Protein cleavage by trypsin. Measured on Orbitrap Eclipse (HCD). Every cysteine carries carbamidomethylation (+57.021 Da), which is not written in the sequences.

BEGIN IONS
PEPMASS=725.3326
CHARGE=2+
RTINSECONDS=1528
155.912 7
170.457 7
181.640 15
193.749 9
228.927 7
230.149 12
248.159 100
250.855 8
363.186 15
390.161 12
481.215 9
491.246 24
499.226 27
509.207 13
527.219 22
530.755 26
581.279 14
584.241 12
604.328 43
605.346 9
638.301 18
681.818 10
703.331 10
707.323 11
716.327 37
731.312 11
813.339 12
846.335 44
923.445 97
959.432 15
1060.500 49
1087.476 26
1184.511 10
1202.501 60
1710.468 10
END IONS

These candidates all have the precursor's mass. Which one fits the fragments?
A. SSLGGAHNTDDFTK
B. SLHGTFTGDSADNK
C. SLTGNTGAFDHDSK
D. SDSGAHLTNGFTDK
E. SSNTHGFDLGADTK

E
Matching the b and y ions to the spectrum gives 4 for A, 1 for B, 1 for C, 3 for D and 17 for E.

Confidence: 0.99
Explained peaks: 230.149 y2-H2O; 248.159 y2; 363.186 y3; 390.161 b4; 491.246 y5; 499.226 a5; 509.207 b5-H2O; 527.219 b5; 530.755 y10^2; 581.279 y11^2; 584.241 b6; 604.328 y6; 638.301 y12^2; 681.818 y13^2; 716.327 prec-H2O^2; 731.312 b7; 846.335 b8; 923.445 y9; 1060.500 y10; 1087.476 b11; 1202.501 b12